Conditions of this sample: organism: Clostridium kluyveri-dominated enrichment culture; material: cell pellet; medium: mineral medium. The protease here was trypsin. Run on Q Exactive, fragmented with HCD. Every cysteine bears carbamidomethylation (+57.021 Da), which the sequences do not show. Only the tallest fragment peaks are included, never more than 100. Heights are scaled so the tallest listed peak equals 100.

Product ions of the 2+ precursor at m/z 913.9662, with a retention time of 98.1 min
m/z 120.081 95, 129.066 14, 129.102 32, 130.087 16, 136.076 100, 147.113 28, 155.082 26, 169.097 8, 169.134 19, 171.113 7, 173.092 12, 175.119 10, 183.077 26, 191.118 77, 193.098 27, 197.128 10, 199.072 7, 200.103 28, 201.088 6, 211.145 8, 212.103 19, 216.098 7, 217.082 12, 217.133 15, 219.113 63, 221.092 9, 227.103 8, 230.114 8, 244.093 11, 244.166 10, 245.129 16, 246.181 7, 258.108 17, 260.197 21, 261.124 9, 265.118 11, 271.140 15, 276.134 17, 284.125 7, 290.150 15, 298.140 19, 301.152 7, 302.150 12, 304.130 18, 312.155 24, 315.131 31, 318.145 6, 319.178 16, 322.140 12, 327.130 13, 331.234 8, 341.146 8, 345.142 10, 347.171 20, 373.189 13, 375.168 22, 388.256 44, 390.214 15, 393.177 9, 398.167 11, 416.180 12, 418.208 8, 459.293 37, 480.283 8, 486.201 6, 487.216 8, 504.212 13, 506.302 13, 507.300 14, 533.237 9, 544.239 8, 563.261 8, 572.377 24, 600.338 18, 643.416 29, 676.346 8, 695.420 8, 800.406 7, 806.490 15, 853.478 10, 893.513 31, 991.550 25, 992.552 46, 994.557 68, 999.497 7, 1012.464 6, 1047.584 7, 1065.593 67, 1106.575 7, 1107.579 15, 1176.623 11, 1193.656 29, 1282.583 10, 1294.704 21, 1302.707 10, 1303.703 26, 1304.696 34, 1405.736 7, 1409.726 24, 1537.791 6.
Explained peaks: 120.08 [imm F], 129.07 [internal-AG], 129.10 [y1-H2O], 130.09 [y1-NH3], 136.08 [imm Y], 147.11 [y1], 155.08 [internal-AT-H2O], 173.09 [internal-AT], 191.12 [a2], 199.07 [internal-DT-H2O], 200.10 [internal-QA], 212.10 [internal-TQ-H2O], 217.08 [internal-DT], 219.11 [b2], 230.11 [internal-TQ], 244.09 [internal-GAD], 260.20 [y2], 276.13 [internal-FAG], 290.15 [b3], 301.15 [internal-TQA], 304.13 [internal-SYA-H2O], 315.13 [internal-AGAD], 319.18 [a4], 322.14 [internal-SYA], 327.13 [internal-DTQ-H2O], 331.23 [y3], 345.14 [internal-DTQ], 347.17 [b4], 388.26 [y4], 390.21 [a5], 416.18 [internal-ADTQ], 418.21 [b5], 459.29 [y5], 533.24 [b6], 572.38 [y6], 643.42 [y7], 893.51 [y9], 994.56 [y10], 1047.58 [y11-H2O], 1065.59 [y11], 1176.62 [y12-NH3], 1193.66 [y12], 1294.70 [y13], 1409.73 [y14], 1537.79 [y16]
Assignment: AFAGADTQATSYALAGALK
Chance of being right: 99%
Chemical formula: C81H127N21O27
Monoisotopic mass: 1825.9210 Da
Precursor error: -1.7 ppm
Matched intensity: 62%
Cleavages seen: 16 of 18
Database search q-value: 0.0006
Observed mass: 1825.918 Da
Residues the ladder does not order: A1-F2, S11-Y12